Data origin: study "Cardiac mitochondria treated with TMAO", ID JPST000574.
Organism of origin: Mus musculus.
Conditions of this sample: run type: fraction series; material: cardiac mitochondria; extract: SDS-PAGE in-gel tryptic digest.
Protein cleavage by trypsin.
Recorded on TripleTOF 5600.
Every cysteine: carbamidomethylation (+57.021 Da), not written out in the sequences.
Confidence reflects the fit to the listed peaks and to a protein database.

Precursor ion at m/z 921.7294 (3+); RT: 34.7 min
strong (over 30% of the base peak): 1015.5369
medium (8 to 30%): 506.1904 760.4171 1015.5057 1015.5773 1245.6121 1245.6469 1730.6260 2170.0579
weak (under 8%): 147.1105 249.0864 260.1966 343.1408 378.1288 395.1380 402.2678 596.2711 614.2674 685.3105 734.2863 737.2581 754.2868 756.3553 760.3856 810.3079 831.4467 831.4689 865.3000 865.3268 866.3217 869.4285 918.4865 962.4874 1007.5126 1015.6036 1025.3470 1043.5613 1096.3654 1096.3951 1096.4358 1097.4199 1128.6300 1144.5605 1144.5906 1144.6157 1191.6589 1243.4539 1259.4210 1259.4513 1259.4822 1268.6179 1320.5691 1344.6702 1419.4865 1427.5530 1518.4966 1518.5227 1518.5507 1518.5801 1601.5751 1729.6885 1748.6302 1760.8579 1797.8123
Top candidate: M(ox)TEQPMMCAYCVTEPSAGSDVAAIK
Est. probability: 0.99
Calculated monoisotopic mass: 2762.1730 Da
Cleavages seen: 18 of 24
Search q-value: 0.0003
Taxon: Mus musculus
Order taken from the database: M1-T2, P5-M6, G18-V21
Peaks accounted for: 147.1105: y(1); 249.0864: b(2); 260.1966: y(2); 378.1288: b(3); 395.1380: int CAY; 402.2678: y(4); 506.1904: b(4); 734.2863: b(6); 760.4171: y(8); 831.4467: y(9); 865.3268: b(7); 918.4865: y(10); 1015.5369: y(11); 1025.3470: b(8); 1096.3951: b(9); 1144.5906: y(12); 1245.6469: y(13); 1259.4513: b(10); 1419.4865: b(11); 1518.5507: b(12); 1601.5751: b(13)-18; 1730.6260: b(14)-18; 1748.6302: b(14)